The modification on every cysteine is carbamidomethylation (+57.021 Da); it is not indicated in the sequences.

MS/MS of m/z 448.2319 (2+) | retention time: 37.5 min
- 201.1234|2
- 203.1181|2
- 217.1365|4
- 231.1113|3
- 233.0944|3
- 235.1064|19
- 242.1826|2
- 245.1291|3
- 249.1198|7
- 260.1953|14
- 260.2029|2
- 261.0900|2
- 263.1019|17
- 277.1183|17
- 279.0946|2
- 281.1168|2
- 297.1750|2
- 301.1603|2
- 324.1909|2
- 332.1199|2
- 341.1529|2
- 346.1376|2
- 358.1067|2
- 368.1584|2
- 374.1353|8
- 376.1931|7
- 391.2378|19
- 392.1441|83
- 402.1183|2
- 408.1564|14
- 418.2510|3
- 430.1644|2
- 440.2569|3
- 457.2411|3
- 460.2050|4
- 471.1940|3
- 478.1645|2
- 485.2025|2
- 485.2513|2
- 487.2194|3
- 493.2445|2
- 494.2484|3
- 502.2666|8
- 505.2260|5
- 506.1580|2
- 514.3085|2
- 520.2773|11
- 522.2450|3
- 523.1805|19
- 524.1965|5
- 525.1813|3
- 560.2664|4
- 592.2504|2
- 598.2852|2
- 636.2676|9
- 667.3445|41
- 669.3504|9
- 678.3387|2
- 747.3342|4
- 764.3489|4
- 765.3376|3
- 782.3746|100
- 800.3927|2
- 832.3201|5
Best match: IDFEMLK (confidence 99%)
Modifications: none
Theoretical neutral mass: 894.4521 Da
Error: -3.2 ppm
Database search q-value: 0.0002
From protein: ATP-dependent transporter SufC (sufC, A0A0H3C8K7)
Location: 133-139
Taxon: Caulobacter vibrioides
Peak annotations:
| m/z | ion |
|---|---|
| 260.1953 | y2 |
| 391.2378 | y3 |
| 520.2773 | y4 |
| 667.3445 | y5 |
| 782.3746 | y6 |
| 505.2260 | b4 |
| 636.2676 | b5 |
| 502.2666 | y4-H2O |
| 765.3376 | y6-NH3 |
| 487.2194 | b4-H2O |
| 201.1234 | a2 |
| 217.1365 | ML-CO internal |
| 233.0944 | EM-CO internal |
| 235.1064 | DF-CO internal |
| 245.1291 | ML internal |
| 261.0900 | EM internal |
| 263.1019 | DF internal |
| 277.1183 | FE internal |
| 374.1353 | DFE-H2O internal |
| 392.1441 | DFE internal |
| 408.1564 | FEM internal |
| 523.1805 | DFEM internal |

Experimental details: The sample under study is from Caulobacter vibrioides NA1000. Experimental condition: strain: NA1000; material: whole cells. Peptides were generated by digestion with trypsin. Measured on timsTOF Pro.